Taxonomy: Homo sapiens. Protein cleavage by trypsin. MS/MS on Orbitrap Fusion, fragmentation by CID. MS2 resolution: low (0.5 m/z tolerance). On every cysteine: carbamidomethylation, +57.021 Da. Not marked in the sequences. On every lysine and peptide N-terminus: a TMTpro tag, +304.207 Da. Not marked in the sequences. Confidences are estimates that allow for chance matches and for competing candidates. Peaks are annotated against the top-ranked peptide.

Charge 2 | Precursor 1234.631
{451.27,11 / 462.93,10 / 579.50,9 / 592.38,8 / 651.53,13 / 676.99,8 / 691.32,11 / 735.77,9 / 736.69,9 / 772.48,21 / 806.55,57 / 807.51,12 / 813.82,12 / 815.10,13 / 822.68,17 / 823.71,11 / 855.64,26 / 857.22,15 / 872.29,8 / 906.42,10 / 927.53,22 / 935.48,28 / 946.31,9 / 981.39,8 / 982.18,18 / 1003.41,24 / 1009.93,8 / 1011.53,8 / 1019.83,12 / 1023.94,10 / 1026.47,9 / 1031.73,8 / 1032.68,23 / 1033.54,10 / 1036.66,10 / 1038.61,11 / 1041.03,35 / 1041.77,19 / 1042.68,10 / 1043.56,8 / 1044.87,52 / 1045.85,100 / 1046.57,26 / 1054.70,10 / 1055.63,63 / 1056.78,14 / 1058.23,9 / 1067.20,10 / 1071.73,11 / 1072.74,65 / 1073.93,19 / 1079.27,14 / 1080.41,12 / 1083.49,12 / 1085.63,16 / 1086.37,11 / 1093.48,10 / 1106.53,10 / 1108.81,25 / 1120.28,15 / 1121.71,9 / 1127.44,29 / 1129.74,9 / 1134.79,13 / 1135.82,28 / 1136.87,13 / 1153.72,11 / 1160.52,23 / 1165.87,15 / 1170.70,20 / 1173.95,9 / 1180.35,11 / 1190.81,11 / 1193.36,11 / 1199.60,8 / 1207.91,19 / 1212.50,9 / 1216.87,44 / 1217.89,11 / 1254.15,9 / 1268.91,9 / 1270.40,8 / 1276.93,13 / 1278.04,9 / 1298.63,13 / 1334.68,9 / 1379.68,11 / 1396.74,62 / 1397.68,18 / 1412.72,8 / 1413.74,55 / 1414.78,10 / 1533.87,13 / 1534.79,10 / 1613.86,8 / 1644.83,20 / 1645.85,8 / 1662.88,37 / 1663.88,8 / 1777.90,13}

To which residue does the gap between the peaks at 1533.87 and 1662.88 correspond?
The interval measures 129.01 and matches glutamate (E), residue mass 129.04.

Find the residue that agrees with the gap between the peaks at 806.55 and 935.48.
The gap equals 128.93 and corresponds to glutamate (E), which has a residue mass of 129.04.

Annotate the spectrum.
579.50 [y2] | 855.64 [y4] | 1055.63 [y6] | 1170.70 [y7] | 1396.74 [y9] | 1533.87 [y10] | 1662.88 [y11] | 1777.90 [y12] | 592.38 [b3] | 806.55 [b5] | 935.48 [b6] | 1072.74 [b7] | 1413.74 [b10] | 1613.86 [b12] | 1038.61 [y6-NH3] | 1644.83 [y11-H2O] | 1054.70 [b7-H2O] | 451.27 [a2 or y1] | 807.51 [b5 M+1] | 1056.78 [y6 M+1] | 1073.93 [b7 M+1] | 1397.68 [y9 M+1] | 1414.78 [b10 M+1] | 1534.79 [y10 M+1] | 1663.88 [y11 M+1]

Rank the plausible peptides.
#1 SSLVDEHPEDAEFEQK [confident]

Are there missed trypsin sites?
Missed cleavages: none.

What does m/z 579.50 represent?
m/z 579.50 is y2: the last 2 residues (QK), charge 1+.

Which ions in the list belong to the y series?
y2, y4, y6, y7, y9, y10, y11 and y12.

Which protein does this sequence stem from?
Pericentriolar material 1 protein (PCM1, Q15154), residues 643 to 658.